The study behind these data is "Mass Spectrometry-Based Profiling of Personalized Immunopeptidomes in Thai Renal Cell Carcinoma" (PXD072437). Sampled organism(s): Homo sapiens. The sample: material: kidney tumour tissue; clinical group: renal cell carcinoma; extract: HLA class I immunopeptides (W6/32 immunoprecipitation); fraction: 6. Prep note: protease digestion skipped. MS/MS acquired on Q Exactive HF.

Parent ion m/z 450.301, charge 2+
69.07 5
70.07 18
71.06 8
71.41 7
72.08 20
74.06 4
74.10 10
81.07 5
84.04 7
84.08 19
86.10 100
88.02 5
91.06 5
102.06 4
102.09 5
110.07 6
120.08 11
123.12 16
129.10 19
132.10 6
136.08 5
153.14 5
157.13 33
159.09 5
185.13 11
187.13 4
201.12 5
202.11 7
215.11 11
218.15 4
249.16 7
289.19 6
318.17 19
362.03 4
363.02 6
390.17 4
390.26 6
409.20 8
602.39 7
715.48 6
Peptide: AIISILAAK (very likely)
Modified residues: none
Elemental formula: C42H78N10O11
Calculated mass: 898.5852 Da
Share of listed intensity explained: 47%
Cleavages seen: 4 of 8
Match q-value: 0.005
Source protein: Protein zyg-11 homolog B (ZYG11B, Q9C0D3)
Protein positions: 470-478
Protein's organism: Homo sapiens
Precursor neutral mass: 898.587 Da
Marked peaks:
84.08,immonium K-NH3
86.10,immonium L/I
129.10,y1-H2O
157.13,a2
185.13,b2
201.12,y2-NH3
218.15,y2
289.19,y3
602.39,y6
715.48,y7